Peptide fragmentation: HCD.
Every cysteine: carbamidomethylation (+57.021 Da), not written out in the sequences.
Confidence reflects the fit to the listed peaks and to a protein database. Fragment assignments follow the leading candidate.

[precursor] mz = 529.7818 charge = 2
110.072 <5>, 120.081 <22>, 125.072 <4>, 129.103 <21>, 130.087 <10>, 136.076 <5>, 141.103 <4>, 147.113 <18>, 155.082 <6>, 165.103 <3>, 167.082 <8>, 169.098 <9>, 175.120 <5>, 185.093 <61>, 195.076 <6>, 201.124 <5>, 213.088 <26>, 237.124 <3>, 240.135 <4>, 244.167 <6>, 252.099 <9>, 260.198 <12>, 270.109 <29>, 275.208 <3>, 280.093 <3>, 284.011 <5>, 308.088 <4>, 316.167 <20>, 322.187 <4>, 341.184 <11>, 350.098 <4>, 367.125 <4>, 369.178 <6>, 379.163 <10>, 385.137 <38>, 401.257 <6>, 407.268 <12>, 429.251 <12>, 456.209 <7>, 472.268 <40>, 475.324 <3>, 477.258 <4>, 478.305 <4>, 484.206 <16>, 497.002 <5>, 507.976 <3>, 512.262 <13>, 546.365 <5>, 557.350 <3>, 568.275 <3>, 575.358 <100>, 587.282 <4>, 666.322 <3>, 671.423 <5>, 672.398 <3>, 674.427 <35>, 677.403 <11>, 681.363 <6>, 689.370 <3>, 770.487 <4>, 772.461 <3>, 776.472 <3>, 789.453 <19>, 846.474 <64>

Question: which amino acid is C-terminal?
Lysine (K)

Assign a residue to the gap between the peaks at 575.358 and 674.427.
Observed 99.069, residue mass 99.068, matched to valine (V).

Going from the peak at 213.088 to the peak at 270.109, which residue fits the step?
Gap of 57.021 observed, consistent with residue mass 57.021 for glycine (G).

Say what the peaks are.
575.36: y5; 846.47: y8; 185.09: a2; 472.27: y9(2+); 385.14: b4; 674.43: y6; 270.11: b3; 213.09: b2; 120.08: F immonium; 129.10: y1-H2O; 316.17: internal PAF; 789.45: y7; 147.11: y1; 484.21: b5; 260.20: y2; 407.27: y3; 429.25: internal PAFL; 130.09: y1-NH3; 252.10: b3-H2O; 169.10: internal PA; 456.21: a5; 369.18: internal PGDV; 195.08: b2-H2O; 155.08: internal PG; 478.31: y4; 367.13: b4-H2O; 141.10: internal PA-CO

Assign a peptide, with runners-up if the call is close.
DPGDVPAFLK [99%]

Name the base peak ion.
The peak at m/z 575.358 comes from y5, that is, the last 5 residues (PAFLK), charge 1+.